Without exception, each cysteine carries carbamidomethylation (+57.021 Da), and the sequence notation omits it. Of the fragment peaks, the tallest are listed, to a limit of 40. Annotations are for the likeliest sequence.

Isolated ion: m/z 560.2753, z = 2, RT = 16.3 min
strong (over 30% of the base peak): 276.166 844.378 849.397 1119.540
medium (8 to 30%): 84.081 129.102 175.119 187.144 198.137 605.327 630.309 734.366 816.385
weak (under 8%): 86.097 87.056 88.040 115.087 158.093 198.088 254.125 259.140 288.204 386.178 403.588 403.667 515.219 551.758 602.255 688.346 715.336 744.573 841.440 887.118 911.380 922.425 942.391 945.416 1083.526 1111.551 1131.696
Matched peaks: y1 +R (175.119), y2 +T (276.166), y5 +SIE (605.327), y6 +E (734.366), y7 +D (849.397), b3 +NRD (386.178), b4 +E (515.219), b5 +S (602.255), b6 +I (715.336), b7 +E (844.378), b8 +T (945.416), y1-NH3 (158.093), y2-NH3 (259.140), b2-NH3 (254.125), a1 (87.056), a7 (816.385), precursor-NH3^2 (551.758), precursor (1119.540), imm. L/I (86.097), imm. D (88.040)
Rank 1: NRDESIETR (99%)
Mods: none | Mass error: +4.0 ppm | Share of listed intensity explained: 73% | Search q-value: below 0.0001 | Protein: Ig-like domain-containing protein (A0A5K4FAN4) | Protein positions: 654-662 | Organism: Schistosoma mansoni | Measured neutral mass: 1118.536 Da | Order not shown by the fragments: N1-R2

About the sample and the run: In terms of species, the sample is from Schistosoma mansoni. Sample conditions: material: esophageal fragment; time: adult, 45 days after mouse infection. Cleavage enzyme: trypsin.